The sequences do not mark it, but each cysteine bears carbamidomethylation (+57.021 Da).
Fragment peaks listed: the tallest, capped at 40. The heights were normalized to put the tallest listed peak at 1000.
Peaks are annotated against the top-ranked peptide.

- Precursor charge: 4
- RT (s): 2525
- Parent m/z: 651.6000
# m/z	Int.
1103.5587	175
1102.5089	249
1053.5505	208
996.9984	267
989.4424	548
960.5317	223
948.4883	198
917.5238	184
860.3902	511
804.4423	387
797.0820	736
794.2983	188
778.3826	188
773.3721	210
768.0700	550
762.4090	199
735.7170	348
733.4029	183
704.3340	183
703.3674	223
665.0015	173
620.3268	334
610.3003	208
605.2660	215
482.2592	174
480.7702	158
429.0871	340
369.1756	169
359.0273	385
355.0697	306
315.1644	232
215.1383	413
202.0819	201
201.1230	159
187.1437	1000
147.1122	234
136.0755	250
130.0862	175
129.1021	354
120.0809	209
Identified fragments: 147.1122: y1 +K; 996.9984: y17++; 665.0015: y17+++; 735.7170: y19+++ +VL; 768.0700: y20+++ +P; 797.0820: y21+++ +S; 215.1383: b2 +TL; 129.1021: y1-H2O; 130.0862: y1-NH3; 201.1230: y2-NH3; 948.4883: b17-NH3++; 187.1437: a2; 120.0809: imm(F)
ID: TLSPVLESPRDLQFSEIRETSAK (90%)
Modified residues: none | Chemical formula: C113H187N31O39 | Calculated monoisotopic mass: 2602.3602 Da | Mass error: +4.1 ppm | Backbone bonds with an ion: 5 of 22 | Stretches of unproven order: T1-L2, V5-L6, E7-A22

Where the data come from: This one is from Homo sapiens. Enzymatic digestion was performed using trypsin. Fragmentation technique: HCD.